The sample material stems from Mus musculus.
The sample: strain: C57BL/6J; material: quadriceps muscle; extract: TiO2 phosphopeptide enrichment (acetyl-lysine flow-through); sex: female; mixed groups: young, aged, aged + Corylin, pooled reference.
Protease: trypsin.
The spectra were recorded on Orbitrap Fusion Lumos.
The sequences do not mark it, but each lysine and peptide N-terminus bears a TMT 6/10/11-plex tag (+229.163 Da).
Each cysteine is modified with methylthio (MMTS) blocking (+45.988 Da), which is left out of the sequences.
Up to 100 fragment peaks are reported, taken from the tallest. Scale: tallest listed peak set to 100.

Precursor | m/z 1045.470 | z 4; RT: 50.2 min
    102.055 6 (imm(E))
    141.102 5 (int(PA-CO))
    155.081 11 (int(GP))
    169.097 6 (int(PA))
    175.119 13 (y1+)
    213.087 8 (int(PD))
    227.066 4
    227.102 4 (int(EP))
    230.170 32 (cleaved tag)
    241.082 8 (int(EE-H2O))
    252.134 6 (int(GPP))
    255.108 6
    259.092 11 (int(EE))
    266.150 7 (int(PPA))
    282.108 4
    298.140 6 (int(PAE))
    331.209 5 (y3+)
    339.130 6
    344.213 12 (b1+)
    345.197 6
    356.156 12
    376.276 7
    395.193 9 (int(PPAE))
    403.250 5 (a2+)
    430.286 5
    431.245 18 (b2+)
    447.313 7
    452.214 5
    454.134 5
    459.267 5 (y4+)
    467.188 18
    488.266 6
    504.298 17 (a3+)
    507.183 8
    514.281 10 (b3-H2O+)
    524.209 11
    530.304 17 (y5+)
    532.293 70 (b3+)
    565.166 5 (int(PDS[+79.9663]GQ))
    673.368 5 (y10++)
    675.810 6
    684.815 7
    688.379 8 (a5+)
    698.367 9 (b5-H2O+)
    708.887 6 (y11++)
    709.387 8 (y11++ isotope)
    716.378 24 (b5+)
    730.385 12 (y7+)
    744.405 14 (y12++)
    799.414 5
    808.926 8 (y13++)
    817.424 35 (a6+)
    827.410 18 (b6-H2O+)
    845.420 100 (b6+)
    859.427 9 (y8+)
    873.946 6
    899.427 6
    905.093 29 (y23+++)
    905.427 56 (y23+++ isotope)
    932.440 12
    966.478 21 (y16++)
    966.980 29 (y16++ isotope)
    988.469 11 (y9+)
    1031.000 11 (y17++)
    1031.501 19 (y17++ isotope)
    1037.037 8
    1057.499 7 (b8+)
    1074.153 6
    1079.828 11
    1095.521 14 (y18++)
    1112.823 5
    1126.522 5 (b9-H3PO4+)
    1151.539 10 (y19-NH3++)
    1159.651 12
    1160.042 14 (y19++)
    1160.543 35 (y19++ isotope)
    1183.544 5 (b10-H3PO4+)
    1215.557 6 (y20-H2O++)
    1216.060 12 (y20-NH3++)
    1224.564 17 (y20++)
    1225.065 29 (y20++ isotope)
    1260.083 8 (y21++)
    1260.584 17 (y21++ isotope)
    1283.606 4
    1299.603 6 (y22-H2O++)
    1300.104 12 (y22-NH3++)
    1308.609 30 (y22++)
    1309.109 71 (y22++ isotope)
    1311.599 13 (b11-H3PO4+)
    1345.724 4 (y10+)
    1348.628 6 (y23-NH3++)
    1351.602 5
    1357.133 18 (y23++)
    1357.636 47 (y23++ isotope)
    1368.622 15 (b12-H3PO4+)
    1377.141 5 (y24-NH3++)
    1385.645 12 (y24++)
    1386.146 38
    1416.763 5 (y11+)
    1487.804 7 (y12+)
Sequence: NSTPSEPDS[+79.9663]GQGPPAEEEEGEEEAAKEEAEAQGVR - firm
Modified residues: phosphorylation on S9 | Monoisotopic mass: 4177.8490 Da | Matched intensity: 83% | Protein's organism: Mus musculus | Order taken from the database: P4-S5, P7-D8, S9-Q11, G20-E22, A29-E30, G33-V34